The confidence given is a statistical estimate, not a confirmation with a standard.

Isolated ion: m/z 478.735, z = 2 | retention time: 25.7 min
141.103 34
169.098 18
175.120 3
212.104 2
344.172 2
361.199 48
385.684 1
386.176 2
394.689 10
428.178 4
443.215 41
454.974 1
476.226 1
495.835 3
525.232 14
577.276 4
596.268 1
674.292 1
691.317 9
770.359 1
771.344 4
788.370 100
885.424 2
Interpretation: APPNTDWR
Probability correct: 99%
Formula: C42H61N13O13
Monoisotopic mass: 955.4512 Da
Bonds covered: 7 of 7
Precursor neutral mass: 955.455 Da
Residues the ladder does not order: none
Labelled peaks: 175.120 = y1, 361.199 = y2, 476.226 = y3, 577.276 = y4, 691.317 = y5, 788.370 = y6, 394.689 = y6²⁺, 885.424 = y7, 443.215 = y7²⁺, 169.098 = b2, 596.268 = b6, 344.172 = y2-NH3, 674.292 = y5-NH3, 770.359 = y6-H2O, 771.344 = y6-NH3, 385.684 = y6-H2O²⁺, 386.176 = y6-NH3²⁺, 141.103 = a2, 212.104 = internal PN, 428.178 = internal PNTD, 525.232 = internal PPNTD

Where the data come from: Derived from Homo sapiens. Acquired with HCD fragmentation.